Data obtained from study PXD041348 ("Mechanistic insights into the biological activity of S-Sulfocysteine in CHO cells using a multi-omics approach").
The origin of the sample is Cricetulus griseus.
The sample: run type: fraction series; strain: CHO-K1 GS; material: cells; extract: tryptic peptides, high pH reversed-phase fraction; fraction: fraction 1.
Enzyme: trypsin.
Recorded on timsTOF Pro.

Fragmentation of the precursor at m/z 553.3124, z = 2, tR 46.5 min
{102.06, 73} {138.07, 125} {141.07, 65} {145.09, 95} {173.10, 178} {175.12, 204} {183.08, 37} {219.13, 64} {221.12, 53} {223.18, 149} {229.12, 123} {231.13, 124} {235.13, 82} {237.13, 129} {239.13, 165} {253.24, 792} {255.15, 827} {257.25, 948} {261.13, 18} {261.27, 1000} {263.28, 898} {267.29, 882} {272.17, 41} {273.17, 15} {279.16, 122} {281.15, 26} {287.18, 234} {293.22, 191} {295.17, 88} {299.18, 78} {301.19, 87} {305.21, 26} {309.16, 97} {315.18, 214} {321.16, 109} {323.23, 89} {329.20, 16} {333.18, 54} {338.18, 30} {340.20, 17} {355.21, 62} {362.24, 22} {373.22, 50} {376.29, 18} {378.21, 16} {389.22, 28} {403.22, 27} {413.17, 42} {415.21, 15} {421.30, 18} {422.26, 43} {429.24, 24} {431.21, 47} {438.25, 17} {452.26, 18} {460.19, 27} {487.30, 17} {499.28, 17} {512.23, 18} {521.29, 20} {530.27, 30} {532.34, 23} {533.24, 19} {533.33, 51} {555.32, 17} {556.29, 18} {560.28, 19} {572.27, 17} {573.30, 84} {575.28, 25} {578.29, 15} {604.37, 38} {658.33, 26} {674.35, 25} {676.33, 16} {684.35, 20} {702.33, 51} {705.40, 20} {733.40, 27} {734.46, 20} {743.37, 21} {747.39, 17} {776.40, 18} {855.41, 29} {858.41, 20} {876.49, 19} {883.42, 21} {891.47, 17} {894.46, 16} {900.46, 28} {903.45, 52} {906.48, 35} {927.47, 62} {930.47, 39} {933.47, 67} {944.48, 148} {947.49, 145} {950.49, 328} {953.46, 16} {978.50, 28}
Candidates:
1) [+304.2071]-VEAETPR (confidence 90%)
Mods: a TMTpro tag on the N-terminus; Calculated mass: 1104.6100 Da; Backbone bonds with an ion: 6 of 6; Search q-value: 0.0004; Protein match: [F-actin]-monooxygenase MICAL1 (Mical1, A0A9J7JDS3); Residues: 649-655; Protein's organism: Cricetulus griseus; Precursor neutral mass: 1104.610 Da; Order not fixed by the main ion series: none
Annotated peaks:
102.06: imm E
175.12: y1
255.15: y2-NH3
272.17: y2
305.21: cleaved tag
355.21: y3-H2O
373.22: y3
376.29: a1
533.33: b2
573.30: y5
604.37: b3
702.33: y6
733.40: b4